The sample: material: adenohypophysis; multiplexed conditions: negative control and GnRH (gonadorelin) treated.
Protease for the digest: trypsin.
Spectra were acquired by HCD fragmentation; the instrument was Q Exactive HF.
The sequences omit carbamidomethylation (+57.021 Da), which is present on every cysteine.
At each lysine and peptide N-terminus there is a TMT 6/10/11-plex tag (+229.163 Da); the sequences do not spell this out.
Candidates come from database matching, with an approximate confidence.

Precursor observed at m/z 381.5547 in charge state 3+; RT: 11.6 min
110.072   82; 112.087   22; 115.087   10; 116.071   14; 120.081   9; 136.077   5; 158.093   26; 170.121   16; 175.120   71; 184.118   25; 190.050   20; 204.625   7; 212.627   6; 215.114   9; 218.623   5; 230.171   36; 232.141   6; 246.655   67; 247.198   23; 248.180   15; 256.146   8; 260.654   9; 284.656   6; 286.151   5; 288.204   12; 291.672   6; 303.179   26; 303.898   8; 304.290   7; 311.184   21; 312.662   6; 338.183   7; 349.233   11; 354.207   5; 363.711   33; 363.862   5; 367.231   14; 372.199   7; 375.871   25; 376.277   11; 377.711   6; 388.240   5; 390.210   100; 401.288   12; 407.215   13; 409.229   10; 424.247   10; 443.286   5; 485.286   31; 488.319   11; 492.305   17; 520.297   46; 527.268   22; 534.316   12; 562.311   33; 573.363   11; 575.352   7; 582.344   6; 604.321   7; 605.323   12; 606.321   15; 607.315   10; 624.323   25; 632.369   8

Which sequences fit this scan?
HGSGSSILR (99%)

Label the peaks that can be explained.
175.12 y1 | 288.20 y2 | 401.29 y3 | 488.32 y4 | 575.35 y5 | 632.37 y6 | 367.23 b1 | 184.12 b1 2+ | 424.25 b2 | 212.63 b2 2+ | 256.15 b3 2+ | 284.66 b4 2+ | 158.09 y1-NH3 | 110.07 imm(H) | 112.09 imm(R-NH3) | 230.17 tag ion

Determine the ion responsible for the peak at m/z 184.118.
Peak at m/z 184.118, assigned b1 2+: the first residue (H), charge 2+.

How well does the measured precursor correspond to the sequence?
The error is +1.4 ppm relative to the theoretical m/z of 381.5542.

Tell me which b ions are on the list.
b1, b2, b3 and b4.